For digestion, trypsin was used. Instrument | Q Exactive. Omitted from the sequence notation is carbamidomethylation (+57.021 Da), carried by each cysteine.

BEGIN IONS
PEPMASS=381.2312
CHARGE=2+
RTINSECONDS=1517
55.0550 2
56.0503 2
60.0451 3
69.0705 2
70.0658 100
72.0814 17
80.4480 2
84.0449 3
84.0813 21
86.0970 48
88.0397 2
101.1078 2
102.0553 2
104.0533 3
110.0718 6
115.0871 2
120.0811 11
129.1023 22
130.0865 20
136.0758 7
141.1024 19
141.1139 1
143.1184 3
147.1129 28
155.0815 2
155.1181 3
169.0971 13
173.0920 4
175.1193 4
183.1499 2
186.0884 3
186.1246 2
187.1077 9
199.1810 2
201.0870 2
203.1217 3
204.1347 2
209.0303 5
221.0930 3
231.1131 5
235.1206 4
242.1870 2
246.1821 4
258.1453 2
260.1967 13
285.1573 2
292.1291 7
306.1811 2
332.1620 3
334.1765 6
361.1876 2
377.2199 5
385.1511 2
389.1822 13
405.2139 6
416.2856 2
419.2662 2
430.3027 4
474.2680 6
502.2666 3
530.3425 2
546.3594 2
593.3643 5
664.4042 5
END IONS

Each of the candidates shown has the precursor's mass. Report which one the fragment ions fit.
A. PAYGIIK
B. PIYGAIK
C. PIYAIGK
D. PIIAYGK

PAYGIIK (A). Matched b and y ions stand at 9 for A, 4 for B, 3 for C and 3 for D.

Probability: 99%
Ions assigned: 70.0658 [immonium P]; 84.0813 [immonium K-NH3]; 86.0970 [immonium L/I]; 101.1078 [immonium K]; 129.1023 [y1-H2O]; 130.0865 [y1-NH3]; 136.0758 [immonium Y]; 141.1024 [a2]; 147.1129 [y1]; 169.0971 [b2]; 221.0930 [YG internal]; 242.1870 [y2-H2O]; 260.1967 [y2]; 292.1291 [AYG internal]; 332.1620 [b3]; 334.1765 [YGI internal]; 361.1876 [a4]; 389.1822 [b4]; 405.2139 [AYGI internal]; 430.3027 [y4]; 474.2680 [a5]; 502.2666 [b5]; 593.3643 [y5]; 664.4042 [y6]